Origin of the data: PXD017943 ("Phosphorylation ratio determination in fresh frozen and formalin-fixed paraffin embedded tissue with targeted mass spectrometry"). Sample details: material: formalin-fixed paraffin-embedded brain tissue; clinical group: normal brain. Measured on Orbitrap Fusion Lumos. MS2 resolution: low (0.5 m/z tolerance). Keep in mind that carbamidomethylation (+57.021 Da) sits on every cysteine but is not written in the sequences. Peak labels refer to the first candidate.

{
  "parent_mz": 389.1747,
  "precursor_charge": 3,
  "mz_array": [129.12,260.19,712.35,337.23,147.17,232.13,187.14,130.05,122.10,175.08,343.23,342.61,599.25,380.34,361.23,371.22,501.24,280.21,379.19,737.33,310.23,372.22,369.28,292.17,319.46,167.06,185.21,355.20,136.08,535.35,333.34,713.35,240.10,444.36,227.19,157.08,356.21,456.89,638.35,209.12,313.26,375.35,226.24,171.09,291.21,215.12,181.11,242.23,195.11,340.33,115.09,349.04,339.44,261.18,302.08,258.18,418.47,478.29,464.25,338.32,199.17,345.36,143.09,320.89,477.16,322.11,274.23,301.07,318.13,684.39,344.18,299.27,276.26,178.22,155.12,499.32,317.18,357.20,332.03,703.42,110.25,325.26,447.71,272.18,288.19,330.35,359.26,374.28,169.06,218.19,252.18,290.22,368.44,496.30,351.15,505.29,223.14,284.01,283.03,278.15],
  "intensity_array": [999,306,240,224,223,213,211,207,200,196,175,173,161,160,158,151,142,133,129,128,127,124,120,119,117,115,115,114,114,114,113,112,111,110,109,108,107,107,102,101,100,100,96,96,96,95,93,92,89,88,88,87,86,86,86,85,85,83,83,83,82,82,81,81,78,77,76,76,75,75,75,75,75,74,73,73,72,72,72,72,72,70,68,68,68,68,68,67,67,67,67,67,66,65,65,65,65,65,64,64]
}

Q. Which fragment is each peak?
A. 147.17 -> y1 +K; 260.19 -> y2 +L; 375.35 -> y3 +D; 599.25 -> y5 +GS[+79.9663]; 418.47 -> y7++ +VH; 232.13 -> b2 +AC; 129.12 -> y1-H2O; 444.36 -> y4-H3PO4

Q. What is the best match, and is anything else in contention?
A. {"ACVVHGS[+79.9663]DLK": "99%"}